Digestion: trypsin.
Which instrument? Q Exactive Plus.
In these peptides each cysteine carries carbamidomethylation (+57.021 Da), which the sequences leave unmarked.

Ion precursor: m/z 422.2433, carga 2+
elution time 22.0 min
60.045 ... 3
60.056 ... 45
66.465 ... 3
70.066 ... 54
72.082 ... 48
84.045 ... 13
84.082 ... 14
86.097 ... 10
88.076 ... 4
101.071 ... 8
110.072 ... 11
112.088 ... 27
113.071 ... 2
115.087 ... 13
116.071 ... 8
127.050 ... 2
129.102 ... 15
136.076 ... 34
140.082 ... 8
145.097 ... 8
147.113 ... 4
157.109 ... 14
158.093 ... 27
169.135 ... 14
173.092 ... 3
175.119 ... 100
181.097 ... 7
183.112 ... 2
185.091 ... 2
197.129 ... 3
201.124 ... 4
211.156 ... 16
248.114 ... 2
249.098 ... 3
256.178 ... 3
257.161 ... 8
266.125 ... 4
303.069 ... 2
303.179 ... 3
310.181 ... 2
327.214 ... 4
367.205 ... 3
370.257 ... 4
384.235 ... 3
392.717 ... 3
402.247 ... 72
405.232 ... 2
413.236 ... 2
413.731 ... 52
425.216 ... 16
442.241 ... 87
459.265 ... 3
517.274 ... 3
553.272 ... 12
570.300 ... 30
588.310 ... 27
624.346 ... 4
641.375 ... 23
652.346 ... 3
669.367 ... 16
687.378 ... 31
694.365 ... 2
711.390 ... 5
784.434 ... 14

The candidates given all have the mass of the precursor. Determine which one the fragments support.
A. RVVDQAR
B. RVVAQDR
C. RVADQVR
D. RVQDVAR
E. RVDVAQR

C
The number of matched b and y ions is 5 for A, 5 for B, 10 for C, 6 for D and 6 for E.

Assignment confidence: almost certain
Assigned peaks: 72.082 is imm(V); 84.045 is imm(Q-NH3); 101.071 is imm(Q); 112.088 is imm(R-NH3); 157.109 is y1-H2O; 158.093 is y1-NH3; 175.119 is y1; 256.178 is b2; 257.161 is y2-NH3; 327.214 is b3; 384.235 is y3-H2O; 402.247 is y3; 413.236 is parent-H2O²⁺; 413.731 is parent-NH3²⁺; 425.216 is b4-NH3; 442.241 is b4; 517.274 is y4; 553.272 is b5-NH3; 570.300 is b5; 588.310 is y5; 641.375 is a6; 652.346 is b6-NH3; 669.367 is b6; 687.378 is y6